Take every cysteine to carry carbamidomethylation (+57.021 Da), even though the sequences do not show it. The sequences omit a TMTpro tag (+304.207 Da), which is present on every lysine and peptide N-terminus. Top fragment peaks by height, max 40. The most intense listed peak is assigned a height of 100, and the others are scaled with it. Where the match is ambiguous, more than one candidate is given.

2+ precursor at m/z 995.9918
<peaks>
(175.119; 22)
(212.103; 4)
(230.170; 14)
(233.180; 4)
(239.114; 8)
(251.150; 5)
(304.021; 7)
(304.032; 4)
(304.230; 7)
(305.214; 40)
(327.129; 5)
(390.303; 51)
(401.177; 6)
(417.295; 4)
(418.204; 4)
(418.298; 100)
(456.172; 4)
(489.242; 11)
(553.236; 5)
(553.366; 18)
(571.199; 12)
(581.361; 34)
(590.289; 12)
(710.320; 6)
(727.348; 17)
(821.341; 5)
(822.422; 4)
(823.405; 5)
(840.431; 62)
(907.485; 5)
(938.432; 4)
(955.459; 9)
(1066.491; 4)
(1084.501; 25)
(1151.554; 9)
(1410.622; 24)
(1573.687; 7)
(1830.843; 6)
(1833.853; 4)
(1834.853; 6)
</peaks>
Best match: LYPNDEDIHTANER, probability 0.99
Modifications: only the fixed ones
Calculated mass: 1989.9717 Da
Share of listed intensity explained: 89%
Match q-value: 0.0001
Organism: Rattus norvegicus
Measured neutral mass: 1989.969 Da
Order taken from the database: P3-D5, N12-E13
Identified fragments: 418.298 (b1), 840.431 (y7), 390.303 (a1), 305.214 (whole tag), 581.361 (b2), 1084.501 (y9), 1410.622 (y12), 175.119 (y1), 553.366 (a2), 727.348 (y6), 571.199 (internal PNDED), 590.289 (y5), 489.242 (y4), 955.459 (y8), 1151.554 (b7), 239.114 (internal HT), 1573.687 (y13), 401.177 (y3-NH3), 710.320 (y6-NH3), 823.405 (y7-NH3), 907.485 (b5), 327.129 (internal PND), 251.150 (internal IH), 418.204 (y3), 1066.491 (y9-H2O), 938.432 (y8-NH3), 212.103 (internal PN), 822.422 (y7-H2O), 456.172 (internal PNDE)

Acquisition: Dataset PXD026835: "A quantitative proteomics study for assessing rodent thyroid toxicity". Biological source: Rattus norvegicus. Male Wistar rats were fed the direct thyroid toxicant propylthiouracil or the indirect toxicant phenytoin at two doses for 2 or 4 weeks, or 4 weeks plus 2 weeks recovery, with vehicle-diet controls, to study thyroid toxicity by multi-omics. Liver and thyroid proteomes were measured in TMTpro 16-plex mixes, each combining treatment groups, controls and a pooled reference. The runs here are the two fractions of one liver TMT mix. The sample: strain: Wistar (RjHan:WI), male; material: liver; fraction: 2. The peptides result from digestion with trypsin. Fragment spectra were generated by HCD and measured on Q Exactive HF.